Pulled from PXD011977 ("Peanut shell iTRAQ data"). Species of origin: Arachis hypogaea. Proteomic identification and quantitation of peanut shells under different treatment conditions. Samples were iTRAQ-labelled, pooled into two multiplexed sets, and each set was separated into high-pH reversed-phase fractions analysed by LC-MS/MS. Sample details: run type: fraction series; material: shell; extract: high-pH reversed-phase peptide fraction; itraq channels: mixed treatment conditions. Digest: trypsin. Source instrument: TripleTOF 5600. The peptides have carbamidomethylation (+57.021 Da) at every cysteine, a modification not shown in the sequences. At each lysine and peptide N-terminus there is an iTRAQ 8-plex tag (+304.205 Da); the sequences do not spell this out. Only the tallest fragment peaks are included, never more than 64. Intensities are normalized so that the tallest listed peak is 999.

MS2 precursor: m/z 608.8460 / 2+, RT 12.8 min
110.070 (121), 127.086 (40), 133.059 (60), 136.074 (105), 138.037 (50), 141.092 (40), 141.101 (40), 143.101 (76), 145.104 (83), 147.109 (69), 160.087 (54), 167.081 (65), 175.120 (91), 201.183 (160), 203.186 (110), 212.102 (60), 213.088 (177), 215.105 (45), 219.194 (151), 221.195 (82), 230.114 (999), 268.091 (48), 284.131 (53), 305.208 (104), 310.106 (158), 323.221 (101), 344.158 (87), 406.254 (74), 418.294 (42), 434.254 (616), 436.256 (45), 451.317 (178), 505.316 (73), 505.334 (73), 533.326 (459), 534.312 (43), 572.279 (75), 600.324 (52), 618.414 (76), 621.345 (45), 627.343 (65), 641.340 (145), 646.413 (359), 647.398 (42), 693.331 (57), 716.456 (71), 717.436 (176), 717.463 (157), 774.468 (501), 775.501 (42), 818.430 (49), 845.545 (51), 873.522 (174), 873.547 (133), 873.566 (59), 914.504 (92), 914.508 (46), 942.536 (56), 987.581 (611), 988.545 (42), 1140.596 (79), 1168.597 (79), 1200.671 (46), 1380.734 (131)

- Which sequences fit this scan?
  EVIAGVNPN (prob. 99%)

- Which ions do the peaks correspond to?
  y1 133.059, y2-H2O 212.102, y2-NH3 213.088, y2 230.114, y3 344.158, a1 406.254, b1 434.254, a2 505.334, b2 533.326, parent-NH3²⁺ 600.324, a3 618.414, b3 646.413, b4 717.436, b5 774.468, a6 845.545, b6 873.547, b7 987.581

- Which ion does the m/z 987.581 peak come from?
  The peak at m/z 987.581 is b7: the first 7 residues (EVIAGVN), charge 1+.

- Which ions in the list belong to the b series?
  b1, b2, b3, b4, b5, b6 and b7.